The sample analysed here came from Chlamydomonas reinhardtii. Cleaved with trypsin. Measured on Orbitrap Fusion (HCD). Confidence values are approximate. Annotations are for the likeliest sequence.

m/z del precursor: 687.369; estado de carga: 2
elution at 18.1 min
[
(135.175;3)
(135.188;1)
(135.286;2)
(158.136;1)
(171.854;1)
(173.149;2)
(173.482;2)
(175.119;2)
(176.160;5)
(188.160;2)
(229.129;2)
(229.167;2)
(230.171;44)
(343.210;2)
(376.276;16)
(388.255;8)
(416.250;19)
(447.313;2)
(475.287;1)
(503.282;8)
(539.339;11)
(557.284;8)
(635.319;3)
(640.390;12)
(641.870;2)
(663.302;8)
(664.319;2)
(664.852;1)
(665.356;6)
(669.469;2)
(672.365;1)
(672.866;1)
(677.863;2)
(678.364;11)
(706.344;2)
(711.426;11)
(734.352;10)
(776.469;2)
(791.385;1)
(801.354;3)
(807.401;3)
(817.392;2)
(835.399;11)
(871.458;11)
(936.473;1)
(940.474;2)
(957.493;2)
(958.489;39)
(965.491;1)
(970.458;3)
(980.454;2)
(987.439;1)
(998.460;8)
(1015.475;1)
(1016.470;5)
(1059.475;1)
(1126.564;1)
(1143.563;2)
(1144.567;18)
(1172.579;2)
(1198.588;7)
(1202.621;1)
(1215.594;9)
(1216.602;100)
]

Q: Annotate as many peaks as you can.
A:
| m/z | ion |
|---|---|
| 230.171 | intact tag |
| 376.276 | y1 |
| 388.255 | a1 |
| 416.250 | b1 |
| 475.287 | a2 |
| 503.282 | b2 |
| 539.339 | y2 |
| 635.319 | a3 |
| 640.390 | y3 |
| 678.364 | precursor-H2O^2 |
| 711.426 | y4 |
| 734.352 | b4 |
| 807.401 | a5 |
| 817.392 | b5-H2O |
| 835.399 | b5 |
| 871.458 | y5 |
| 940.474 | y6-H2O |
| 958.489 | y6 |
| 980.454 | b6-H2O |
| 998.460 | b6 |

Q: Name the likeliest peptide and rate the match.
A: [TMT6plex]-WSC[Carbamidomethyl]ATYK[TMT6plex] (99%)

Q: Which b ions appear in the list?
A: b1, b2, b4, b5 and b6.

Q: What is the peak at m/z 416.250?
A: m/z 416.250 corresponds to b1, i.e. the first residue (W), charge 1+.

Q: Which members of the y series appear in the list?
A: y1, y2, y3, y4, y5 and y6.

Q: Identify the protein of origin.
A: Pherophorin domain-containing protein (CHLRE_06g258800v5, A0A2K3DMI5), residues 204 to 210 (other genes whose proteins hold it: 1).